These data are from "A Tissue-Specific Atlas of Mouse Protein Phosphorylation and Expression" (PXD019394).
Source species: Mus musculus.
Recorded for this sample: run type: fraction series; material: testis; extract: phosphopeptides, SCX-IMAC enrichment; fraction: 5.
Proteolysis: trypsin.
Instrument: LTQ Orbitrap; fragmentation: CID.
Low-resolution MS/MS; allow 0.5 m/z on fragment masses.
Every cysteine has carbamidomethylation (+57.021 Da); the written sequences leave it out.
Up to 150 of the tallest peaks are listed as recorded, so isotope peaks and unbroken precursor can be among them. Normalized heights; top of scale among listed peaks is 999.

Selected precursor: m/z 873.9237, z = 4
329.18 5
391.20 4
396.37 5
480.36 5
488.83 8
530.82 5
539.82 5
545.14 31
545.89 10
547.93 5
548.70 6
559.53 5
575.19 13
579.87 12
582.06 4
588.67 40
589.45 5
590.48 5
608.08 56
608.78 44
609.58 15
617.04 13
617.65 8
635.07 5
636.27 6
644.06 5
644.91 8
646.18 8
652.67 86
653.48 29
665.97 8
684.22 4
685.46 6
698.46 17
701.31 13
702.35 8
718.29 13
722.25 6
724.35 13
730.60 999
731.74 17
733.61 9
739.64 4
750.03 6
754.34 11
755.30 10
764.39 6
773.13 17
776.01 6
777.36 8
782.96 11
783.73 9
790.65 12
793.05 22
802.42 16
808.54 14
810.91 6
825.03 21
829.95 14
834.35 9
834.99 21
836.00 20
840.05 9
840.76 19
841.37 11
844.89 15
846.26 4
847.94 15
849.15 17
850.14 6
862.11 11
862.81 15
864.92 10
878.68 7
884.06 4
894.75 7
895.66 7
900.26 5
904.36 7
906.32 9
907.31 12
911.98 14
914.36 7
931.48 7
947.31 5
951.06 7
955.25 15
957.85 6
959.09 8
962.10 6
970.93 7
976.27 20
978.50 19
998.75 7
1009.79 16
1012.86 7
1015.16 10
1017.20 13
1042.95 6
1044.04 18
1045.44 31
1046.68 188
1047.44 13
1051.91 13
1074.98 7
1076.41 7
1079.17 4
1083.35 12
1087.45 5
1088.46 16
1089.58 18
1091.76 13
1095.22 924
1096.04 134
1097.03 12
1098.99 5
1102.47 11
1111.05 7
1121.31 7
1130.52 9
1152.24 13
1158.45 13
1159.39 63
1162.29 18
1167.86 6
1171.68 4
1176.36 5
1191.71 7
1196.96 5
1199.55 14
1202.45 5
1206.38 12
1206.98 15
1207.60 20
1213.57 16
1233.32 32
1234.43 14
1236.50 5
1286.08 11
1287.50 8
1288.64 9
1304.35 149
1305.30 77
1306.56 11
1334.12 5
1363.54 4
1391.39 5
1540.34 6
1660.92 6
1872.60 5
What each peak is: 1095.22 (y21++), 730.60 (y21+++), 976.27 (b8), 545.14 (b9++), 588.67 (b10++), 1233.32 (b11), 1304.35 (b12), 652.67 (b12++ or b13-H3PO4++), 1046.68 (y20++ or b21++), 1234.43 (b11 M+1), 1305.30 (b12 M+1)
ID: [+42.0106]-AEVES[+79.9663]PLKLSGAPPPPEGVGGGHCSEISTELIR, probability 0.85 or anything else, probability 0.15
Monoisotopic mass: 3491.6644 Da | Matched intensity: 61% | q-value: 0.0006 | Source protein: Conserved oligomeric Golgi complex subunit 4 (Cog4, Q8R1U1) | Taxon: Mus musculus | Measured neutral mass: 3491.666 Da | Stretches of unproven order: A1-K8, P13-R33